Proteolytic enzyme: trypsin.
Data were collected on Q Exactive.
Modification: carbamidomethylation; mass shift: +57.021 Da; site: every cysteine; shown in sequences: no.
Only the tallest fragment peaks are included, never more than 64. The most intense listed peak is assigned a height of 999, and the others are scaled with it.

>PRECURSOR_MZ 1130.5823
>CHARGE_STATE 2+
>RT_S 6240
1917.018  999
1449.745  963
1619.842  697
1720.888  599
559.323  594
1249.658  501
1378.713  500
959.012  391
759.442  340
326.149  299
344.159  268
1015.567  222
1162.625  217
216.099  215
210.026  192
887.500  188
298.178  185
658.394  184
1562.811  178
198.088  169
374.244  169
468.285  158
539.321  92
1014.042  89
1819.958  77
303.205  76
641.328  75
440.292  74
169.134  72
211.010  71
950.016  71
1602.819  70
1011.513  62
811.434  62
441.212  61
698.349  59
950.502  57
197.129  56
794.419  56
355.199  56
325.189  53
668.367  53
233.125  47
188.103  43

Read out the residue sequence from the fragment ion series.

Precursor m/z 1130.5823 at 2+ works out to 2259.150 Da neutral mass.

The y-ion series, read from the C-terminus, with a start of 19.018 (water plus a proton):
y(n) 303.205: +284.187 = a gap consistent with K + R
y(n) 374.244: +71.039 = A
y(n) 559.323: +185.079 = a gap consistent with A + N, or G + Q
y(n) 658.394: +99.071 = V
y(n) 759.442: +101.048 = T
y(n) 887.500: +128.058 = Q
y(n) 1015.567: +128.067 = Q
y(n) 1162.625: +147.058 = F
y(n) 1249.658: +87.033 = S
y(n) 1378.713: +129.055 = E
y(n) 1449.745: +71.032 = A
y(n) 1562.811: +113.066 = L/I
y(n) 1619.842: +57.031 = G
y(n) 1720.888: +101.046 = T
y(n) 1819.958: +99.070 = V
y(n) 1917.018: +97.060 = P
The last y ion falls 343.14 short of MH+, which corresponds to unidentified residues

We read the b series from the N-terminus, starting from a proton (1.007):
b2 216.099: +215.092 = a gap consistent with N + T, or Q + S
b3 344.159: +128.060 = Q
b4 441.212: +97.053 = P
b6 641.328: +200.116 = a gap consistent with L/I + S, or T + V
b7 698.349: +57.021 = G
b8 811.434: +113.085 = L/I
b10 1011.513: +200.079 = a gap consistent with A + E

What the steps support is (215.092 Da)QPVTGLAESFQQTV(185.079 Da)A(284.187 Da); they leave the rest open. L = Leu or Ile.

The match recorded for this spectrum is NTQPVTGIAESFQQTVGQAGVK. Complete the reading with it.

The gap of 215.092 is NT, calculated 215.091.
The gap of 185.079 is GQ, calculated 185.080.
The gap of 284.187 is GVK, calculated 284.185.
Calculated mass 2259.150 Da; observed 2259.150 Da.

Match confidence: near certain, 99%
Annotated peaks: [(169.13, "internal-PV-28"), (188.10, "a2"), (197.13, "internal-PV"), (198.09, "b2-18"), (216.10, "b2"), (298.18, "internal-PVT"), (303.21, "y3"), (325.19, "internal-QPV"), (326.15, "b3-18"), (344.16, "b3"), (355.20, "internal-PVTG"), (374.24, "y4"), (441.21, "b4"), (468.29, "internal-PVTGI"), (539.32, "internal-PVTGIA"), (559.32, "y6"), (641.33, "b6"), (658.39, "y7"), (698.35, "b7"), (759.44, "y8"), (794.42, "b8-17"), (811.43, "b8"), (887.50, "y9"), (950.02, "y19-18(2+)"), (950.50, "y19-17(2+)"), (959.01, "y19(2+)"), (1011.51, "b10"), (1014.04, "y20-18(2+)"), (1015.57, "y10"), (1162.63, "y11"), (1249.66, "y12"), (1378.71, "y13"), (1449.75, "y14"), (1562.81, "y15"), (1602.82, "y16-17"), (1619.84, "y16"), (1720.89, "y17"), (1819.96, "y18"), (1917.02, "y19")]